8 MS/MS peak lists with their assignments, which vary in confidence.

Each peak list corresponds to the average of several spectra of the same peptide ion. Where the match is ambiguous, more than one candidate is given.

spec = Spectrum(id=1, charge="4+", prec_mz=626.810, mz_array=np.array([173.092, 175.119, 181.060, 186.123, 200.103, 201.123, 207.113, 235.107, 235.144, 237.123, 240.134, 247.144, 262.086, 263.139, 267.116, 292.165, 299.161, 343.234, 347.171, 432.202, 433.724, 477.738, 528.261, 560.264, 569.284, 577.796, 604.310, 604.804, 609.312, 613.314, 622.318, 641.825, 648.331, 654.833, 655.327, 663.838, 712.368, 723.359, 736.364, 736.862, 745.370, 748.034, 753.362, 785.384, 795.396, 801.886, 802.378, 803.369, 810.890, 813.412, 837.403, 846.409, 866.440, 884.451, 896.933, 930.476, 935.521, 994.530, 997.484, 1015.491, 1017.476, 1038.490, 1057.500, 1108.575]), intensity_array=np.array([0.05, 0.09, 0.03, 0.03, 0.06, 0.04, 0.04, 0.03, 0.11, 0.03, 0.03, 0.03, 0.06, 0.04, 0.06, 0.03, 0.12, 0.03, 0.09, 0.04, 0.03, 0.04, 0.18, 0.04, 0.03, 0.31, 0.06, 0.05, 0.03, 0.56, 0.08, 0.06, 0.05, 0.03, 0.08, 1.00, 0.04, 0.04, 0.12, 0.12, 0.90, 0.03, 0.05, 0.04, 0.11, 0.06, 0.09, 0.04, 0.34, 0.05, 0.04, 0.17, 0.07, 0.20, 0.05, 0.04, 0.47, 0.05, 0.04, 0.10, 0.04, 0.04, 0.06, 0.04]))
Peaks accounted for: 173.09 internal-TA | 175.12 y1+ | 201.12 internal-VT | 207.11 internal-SF-CO | 235.11 internal-SF | 235.14 a2+ | 263.14 b2+ | 292.17 internal-YK | 432.20 y3+ | 433.72 b8-H2O++ | 477.74 y7++ | 528.26 y8++ | 560.26 y4+ | 569.28 y9-NH3++ | 577.80 y9++ | 604.31 y10-H2O++ | 604.80 y10-NH3++ | 613.31 y10++ | 654.83 y11-H2O++ | 655.33 y11-NH3++ | 663.84 y11++ | 712.37 b6+ | 736.36 y12-H2O++ | 736.86 y12-NH3++ | 745.37 y12++ | 748.03 y19+++ | 801.89 y13-H2O++ | 802.38 y13-H2O++ iso1 | 810.89 y13++ | 813.41 b7+ | 837.40 y14-H2O++ | 846.41 y14++ | 866.44 b8-H2O+ | 884.45 b8+ | 896.93 y15++ | 997.48 b9-H2O+ | 1015.49 b9+ | 1038.49 y8-NH3+ | 1057.50 y18++
Peptide matches:
  VYKSSFTAMYTAVTTHRQPC(cam)R [secure]
Elemental formula: C109H170N32O32S2
Bond coverage: 14 of 20
Residues whose order the peaks leave open: V1-Y2, S4-F6, T15-R17, P19-C20

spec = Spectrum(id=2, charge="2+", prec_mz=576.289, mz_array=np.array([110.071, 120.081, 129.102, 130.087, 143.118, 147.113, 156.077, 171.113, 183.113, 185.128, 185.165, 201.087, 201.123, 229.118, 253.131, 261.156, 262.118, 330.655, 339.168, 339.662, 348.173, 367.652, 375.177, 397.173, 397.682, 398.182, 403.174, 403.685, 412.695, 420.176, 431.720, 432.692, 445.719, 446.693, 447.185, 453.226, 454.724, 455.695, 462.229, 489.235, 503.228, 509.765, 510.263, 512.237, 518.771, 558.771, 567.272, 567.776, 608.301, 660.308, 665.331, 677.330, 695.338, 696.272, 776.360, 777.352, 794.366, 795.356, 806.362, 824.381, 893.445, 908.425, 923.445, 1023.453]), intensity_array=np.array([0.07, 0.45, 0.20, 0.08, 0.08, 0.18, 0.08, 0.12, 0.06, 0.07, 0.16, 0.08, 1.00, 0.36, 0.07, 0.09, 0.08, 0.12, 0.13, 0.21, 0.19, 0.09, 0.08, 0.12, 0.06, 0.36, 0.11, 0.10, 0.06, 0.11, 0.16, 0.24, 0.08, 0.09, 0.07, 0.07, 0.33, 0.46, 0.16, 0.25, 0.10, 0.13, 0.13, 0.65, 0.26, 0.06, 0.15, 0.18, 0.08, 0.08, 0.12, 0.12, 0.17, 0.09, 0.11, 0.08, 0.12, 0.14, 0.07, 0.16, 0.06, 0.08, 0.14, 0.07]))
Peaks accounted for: 201.12 a2+ | 229.12 b2+ | 339.17 y7-H2O++ | 339.66 y7-NH3++ | 348.17 y7++ | 403.69 y8-H2O++ | 412.70 y8++ | 453.23 y9-H2O++ | 462.23 y9++ | 509.77 y10-H2O++ | 510.26 y10-NH3++ | 518.77 y10++ | 567.27 precursor-H2O++ | 567.78 precursor-NH3++ | 608.30 y6+ | 677.33 y7-H2O+ | 695.34 y7+ | 806.36 y8-H2O+ | 824.38 y8+ | 923.45 y9+
Peptide matches:
  DLVESAPAALK and a potassium ion in place of a proton (+37.956 Da), position not fixed by the fragments [secure]

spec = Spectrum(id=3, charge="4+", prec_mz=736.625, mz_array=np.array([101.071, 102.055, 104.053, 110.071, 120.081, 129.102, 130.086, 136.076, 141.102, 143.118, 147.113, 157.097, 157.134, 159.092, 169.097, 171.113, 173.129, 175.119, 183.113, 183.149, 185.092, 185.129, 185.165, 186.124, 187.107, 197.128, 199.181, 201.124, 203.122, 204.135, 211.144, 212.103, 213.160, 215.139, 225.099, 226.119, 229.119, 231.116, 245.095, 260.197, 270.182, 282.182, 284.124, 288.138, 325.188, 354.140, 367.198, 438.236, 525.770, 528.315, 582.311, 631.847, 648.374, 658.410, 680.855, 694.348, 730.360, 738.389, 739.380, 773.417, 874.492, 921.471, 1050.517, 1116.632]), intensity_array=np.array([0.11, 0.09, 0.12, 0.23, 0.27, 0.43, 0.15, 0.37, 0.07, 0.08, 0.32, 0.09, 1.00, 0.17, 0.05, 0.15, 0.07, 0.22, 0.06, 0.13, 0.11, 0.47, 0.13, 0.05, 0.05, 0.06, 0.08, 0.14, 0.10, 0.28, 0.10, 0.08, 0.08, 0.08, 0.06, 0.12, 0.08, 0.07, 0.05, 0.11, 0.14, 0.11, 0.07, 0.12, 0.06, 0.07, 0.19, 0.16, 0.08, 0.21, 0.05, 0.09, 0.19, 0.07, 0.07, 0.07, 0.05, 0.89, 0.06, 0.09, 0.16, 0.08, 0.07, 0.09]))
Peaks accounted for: 101.07 Q immonium | 102.06 E immonium | 104.05 M immonium | 110.07 H immonium | 129.10 y1-H2O+ | 130.09 y1-NH3+ | 136.08 Y immonium | 147.11 y1+ | 157.13 a2+ | 185.13 b2+ | 186.12 y2-H2O+ | 187.11 y2-NH3+ | 204.14 y2+ | 270.18 internal-IGV | 282.18 internal-PLA | 284.12 internal-GEP | 354.14 internal-ESH | 367.20 y3+ | 438.24 y4+ | 582.31 y11++ | 648.37 y6+ | 921.47 y9+ | 1050.52 y10+
Peptide matches:
  AIIGVM(ox)VESHLVEGNQSLESGEPLAYGK [probable]
Elemental formula: C128H207N33O44S
Bond coverage: 9 of 27
Residues whose order the peaks leave open: A1-I2, I3-S17, S20-E22, P23-L24

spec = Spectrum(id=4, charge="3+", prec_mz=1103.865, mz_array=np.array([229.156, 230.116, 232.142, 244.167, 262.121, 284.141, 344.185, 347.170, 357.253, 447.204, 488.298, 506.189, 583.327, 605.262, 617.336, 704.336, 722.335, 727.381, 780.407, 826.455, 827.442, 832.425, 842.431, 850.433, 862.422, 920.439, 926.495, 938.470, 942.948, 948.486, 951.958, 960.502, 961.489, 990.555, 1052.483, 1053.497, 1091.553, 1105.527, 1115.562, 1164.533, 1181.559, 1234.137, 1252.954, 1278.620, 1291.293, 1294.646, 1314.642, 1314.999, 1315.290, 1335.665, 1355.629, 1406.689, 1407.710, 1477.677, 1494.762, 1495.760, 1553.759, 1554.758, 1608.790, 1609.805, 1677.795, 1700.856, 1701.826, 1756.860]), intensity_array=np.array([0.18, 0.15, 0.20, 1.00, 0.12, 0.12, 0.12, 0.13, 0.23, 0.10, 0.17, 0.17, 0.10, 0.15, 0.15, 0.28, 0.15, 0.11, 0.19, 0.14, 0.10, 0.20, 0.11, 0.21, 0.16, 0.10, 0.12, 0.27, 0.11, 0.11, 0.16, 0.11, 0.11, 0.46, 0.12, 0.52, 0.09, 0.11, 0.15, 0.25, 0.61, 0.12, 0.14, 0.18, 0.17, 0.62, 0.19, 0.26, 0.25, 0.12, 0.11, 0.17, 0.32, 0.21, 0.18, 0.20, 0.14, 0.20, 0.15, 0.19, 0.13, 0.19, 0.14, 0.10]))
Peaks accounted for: 244.17 y2+ | 284.14 internal-PW | 357.25 y3+ | 447.20 internal-PWY | 488.30 y4+ | 617.34 y5+ | 704.34 b7+ | 722.34 internal-PWYQF | 780.41 y6+ | 832.43 b8+ | 938.47 y8+ | 942.95 b16-H2O++ | 951.96 b16++ | 1053.50 y9+ | 1115.56 b10+ | 1164.53 y10-NH3+ | 1181.56 y10+ | 1278.62 b11+ | 1294.65 y11+ | 1406.69 b12+ | 1407.71 y12+ | 1494.76 y13+ | 1495.76 y13+ iso1 | 1553.76 b13+ | 1554.76 b13+ iso1 | 1609.81 y14+ | 1700.86 b14+ | 1756.86 y15+
Peptide matches:
  VVGDDFAKPWYQFFN(deam)SLLQDSAYEMLPK [secure]
Elemental formula: C156H221N33O45S
Bond coverage: 18 of 27
Residues whose order the peaks leave open: V1-A7, P9-W10, S21-A22, P27-K28

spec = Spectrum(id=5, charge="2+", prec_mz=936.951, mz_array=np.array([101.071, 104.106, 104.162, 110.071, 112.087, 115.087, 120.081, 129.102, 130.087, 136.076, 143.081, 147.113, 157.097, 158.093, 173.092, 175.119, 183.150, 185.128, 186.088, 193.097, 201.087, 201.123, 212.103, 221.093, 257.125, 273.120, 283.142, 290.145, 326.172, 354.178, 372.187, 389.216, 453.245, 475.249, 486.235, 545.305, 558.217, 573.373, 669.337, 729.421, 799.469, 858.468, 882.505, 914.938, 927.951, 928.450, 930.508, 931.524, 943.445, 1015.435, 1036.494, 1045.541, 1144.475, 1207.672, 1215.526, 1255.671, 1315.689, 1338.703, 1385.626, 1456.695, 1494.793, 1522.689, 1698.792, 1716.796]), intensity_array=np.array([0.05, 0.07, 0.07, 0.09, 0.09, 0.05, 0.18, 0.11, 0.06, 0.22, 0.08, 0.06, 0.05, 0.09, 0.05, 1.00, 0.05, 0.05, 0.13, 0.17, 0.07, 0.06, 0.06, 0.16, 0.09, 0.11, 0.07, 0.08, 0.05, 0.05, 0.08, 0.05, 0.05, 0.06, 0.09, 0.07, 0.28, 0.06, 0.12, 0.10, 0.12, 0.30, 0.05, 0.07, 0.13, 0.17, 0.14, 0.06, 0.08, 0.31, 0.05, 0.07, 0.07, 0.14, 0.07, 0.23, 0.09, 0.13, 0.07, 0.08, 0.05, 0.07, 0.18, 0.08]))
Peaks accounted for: 101.07 Q immonium | 112.09 R-NH3 immonium | 129.10 internal-GV-CO | 136.08 Y immonium | 157.10 internal-GV | 158.09 y1-NH3+ | 173.09 internal-EA-CO | 175.12 y1+ | 185.13 internal-AI | 193.10 a2+ | 201.09 internal-EA | 201.12 internal-IS | 221.09 b2+ | 273.12 y2-NH3+ | 290.15 y2+ | 372.19 y3-NH3+ | 389.22 y3+ | 545.31 y5+ | 558.22 b5+ | 729.42 y7+ | 858.47 y8+ | 927.95 precursor-H2O++ | 928.45 precursor-NH3++ | 1015.44 b9+ | 1144.48 b10+ | 1215.53 b11+ | 1315.69 y12+ | 1385.63 b13+ | 1522.69 y14-NH3+ | 1698.79 b16+
Peptide matches:
  GYISDQLTDEAIGVVDR with a sodium ion in place of a proton (+21.982 Da); the site is not settled [secure]

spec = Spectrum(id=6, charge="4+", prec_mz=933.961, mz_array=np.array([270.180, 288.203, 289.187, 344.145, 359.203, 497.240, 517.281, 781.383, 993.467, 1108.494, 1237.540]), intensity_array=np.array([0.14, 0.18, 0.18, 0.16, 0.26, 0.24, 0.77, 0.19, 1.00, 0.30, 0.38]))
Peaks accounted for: 270.18 b3+ | 289.19 y3+ | 344.15 internal-VED | 497.24 y9++ | 517.28 y5+ | 781.38 y7+ | 993.47 y9+ | 1108.49 y10+ | 1237.54 y11+
Peptide matches:
  VVASPGQGQQFEIQASKVEVAGWVEDPDTYPMAAK [uncertain]

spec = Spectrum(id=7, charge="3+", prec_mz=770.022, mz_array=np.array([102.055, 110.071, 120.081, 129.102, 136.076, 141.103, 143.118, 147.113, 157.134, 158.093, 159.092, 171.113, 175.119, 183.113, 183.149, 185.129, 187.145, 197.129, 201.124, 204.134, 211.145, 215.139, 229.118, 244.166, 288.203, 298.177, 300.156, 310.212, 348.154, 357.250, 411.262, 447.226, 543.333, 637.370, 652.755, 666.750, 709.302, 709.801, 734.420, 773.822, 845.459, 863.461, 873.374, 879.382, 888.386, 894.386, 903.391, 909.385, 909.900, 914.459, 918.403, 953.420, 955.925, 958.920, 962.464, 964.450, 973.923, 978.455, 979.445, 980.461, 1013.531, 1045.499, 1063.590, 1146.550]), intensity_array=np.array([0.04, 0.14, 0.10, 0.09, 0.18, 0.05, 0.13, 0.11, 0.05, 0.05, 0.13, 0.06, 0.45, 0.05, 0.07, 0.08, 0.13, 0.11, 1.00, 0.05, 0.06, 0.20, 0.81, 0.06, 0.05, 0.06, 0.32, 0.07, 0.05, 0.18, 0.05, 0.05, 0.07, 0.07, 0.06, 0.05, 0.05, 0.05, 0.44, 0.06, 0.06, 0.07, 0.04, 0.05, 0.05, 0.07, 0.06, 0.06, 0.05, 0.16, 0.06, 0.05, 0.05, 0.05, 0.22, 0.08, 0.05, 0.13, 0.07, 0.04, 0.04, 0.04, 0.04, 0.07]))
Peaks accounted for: 102.06 E immonium | 136.08 Y immonium | 158.09 y1-NH3+ | 175.12 y1+ | 288.20 y2+ | 637.37 y5+ | 734.42 y6+ | 845.46 y7-H2O+ | 863.46 y7+ | 1063.59 y9+
Peptide matches:
  DLAVSSGSAC(cam)TSASLEPSYVLR and a potassium ion in place of a proton (+37.956 Da), position not fixed by the fragments [probable]

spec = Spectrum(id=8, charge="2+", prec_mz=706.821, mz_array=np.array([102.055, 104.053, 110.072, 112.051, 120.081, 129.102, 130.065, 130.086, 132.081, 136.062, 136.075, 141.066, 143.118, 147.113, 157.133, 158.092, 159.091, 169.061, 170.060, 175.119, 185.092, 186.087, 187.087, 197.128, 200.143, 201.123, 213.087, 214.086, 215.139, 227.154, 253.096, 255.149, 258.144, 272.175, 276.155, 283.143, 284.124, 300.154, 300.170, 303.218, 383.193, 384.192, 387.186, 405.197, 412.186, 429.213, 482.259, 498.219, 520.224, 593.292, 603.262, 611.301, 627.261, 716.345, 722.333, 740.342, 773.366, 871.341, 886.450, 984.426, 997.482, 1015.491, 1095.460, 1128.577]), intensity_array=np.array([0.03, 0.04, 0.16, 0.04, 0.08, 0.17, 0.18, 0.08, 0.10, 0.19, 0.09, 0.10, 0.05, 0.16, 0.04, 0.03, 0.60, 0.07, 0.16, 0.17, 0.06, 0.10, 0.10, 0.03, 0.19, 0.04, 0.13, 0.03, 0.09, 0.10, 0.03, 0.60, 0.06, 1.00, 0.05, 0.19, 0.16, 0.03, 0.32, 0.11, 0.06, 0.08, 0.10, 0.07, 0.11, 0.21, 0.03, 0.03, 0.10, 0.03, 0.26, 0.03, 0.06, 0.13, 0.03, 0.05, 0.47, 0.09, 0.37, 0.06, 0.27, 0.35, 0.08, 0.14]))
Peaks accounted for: 102.06 E immonium | 129.10 y1-H2O+ | 130.09 y1-NH3+ | 147.11 y1+ | 159.09 W immonium | 258.14 y2-H2O+ | 272.18 a2+ | 276.16 y2+ | 300.15 internal-ELG | 300.17 b2+ | 387.19 y3-H2O+ | 405.20 y3+ | 429.21 b3+ | 520.22 y4+ | 603.26 y5-H3PO4+ | 716.35 y6-H3PO4+ | 773.37 y7-H3PO4+ | 871.34 y7+ | 886.45 y8-H3PO4+ | 984.43 y8+ | 1015.49 y9-H3PO4+ | 1095.46 y9-H2O+ | 1128.58 y10-H3PO4+
Peptide matches:
  WLELGLT(ph)DEEK [secure]
Elemental formula: C60H94N13O24P
Bond coverage: 7 of 10
Residues whose order the peaks leave open: W1-L2, G5-T7

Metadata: The biological material was derived from Escherichia coli. Fragmentation = HCD.